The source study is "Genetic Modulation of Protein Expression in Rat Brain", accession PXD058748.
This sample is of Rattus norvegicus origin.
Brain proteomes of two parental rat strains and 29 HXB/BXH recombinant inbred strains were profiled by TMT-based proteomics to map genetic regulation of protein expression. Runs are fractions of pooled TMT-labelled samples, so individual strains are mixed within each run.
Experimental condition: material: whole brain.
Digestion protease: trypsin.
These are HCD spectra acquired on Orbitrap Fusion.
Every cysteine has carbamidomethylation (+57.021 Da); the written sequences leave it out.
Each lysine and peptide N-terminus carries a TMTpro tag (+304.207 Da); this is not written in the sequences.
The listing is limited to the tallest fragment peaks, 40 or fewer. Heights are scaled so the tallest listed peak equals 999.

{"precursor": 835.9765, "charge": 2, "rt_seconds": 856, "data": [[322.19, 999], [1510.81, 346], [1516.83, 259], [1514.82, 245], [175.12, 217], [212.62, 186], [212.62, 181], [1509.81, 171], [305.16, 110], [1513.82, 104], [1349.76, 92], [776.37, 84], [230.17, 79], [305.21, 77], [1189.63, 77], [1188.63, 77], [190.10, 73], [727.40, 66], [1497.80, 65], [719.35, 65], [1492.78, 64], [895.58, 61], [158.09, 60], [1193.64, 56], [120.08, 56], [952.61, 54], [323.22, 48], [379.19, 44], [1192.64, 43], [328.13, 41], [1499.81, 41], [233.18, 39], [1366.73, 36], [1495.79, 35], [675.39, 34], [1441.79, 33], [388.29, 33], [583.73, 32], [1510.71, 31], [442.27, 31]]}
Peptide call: GTKGPGQDFR (confidence 90%)
Chemical formula: C61[13C]14H121N17[15N]4O21
Calculated monoisotopic mass: 1669.9397 Da
Matched intensity: 43%
Protein's organism: Rattus norvegicus
Matched peaks:
120.08 → imm. F
158.09 → y1-17
175.12 → y1
305.16 → y2-17
305.21 → cleaved tag
322.19 → y2
675.39 → b8^2
719.35 → y6
776.37 → y7
895.58 → b3
952.61 → b4
1349.76 → b8